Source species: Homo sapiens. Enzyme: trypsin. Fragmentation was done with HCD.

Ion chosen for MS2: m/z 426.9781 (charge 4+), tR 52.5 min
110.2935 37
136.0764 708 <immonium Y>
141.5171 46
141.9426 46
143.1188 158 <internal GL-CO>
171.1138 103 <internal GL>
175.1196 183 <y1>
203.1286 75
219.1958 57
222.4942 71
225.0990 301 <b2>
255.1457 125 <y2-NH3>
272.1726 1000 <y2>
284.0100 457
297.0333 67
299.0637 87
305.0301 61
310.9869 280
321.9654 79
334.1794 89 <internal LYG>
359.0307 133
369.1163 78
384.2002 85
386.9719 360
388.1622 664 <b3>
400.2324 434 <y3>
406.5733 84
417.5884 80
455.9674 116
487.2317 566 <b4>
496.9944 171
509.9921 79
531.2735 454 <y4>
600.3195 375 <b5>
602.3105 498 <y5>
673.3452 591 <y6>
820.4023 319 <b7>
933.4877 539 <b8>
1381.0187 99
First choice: SHYVLYGLVAAMQPR
ID confidence: almost certain
PTMs: none | Formula: C78H121N21O20S | Mass error: +0.9 ppm | Bonds covered: 12 of 14 | Order taken from the database: S1-H2, Y6-G7